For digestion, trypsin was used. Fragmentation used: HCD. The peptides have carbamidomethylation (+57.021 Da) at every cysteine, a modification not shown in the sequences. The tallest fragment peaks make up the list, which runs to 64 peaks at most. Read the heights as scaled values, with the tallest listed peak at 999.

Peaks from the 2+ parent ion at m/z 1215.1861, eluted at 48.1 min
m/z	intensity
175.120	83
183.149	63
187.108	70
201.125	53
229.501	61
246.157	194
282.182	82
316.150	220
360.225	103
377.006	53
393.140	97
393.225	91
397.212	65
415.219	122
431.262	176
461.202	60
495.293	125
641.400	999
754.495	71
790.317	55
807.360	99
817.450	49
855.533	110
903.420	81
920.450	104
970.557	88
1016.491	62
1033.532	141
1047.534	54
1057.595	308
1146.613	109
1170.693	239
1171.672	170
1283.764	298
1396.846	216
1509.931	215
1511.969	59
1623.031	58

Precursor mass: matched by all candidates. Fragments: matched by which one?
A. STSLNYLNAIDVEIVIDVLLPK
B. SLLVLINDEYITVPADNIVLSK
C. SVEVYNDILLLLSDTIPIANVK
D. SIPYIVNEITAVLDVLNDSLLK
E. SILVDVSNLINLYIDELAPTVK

SVEVYNDILLLLSDTIPIANVK (C).

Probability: 0.99
Matched peaks: b2 187.108, internal LS 201.125, internal PIA 282.182, b3 316.150, y3 360.225, internal YND 393.140, b4-H2O 397.212, b4 415.219, y4 431.262, internal PIANV 495.293, y6 641.400, y7 754.495, b7-NH3 790.317, b7 807.360, y8 855.533, b8-NH3 903.420, b8 920.450, y9 970.557, b9-NH3 1016.491, b9 1033.532, y10 1057.595, b10 1146.613, y11 1170.693, y21 2+ 1171.672, y12 1283.764, y13 1396.846, y14 1509.931, y15 1623.031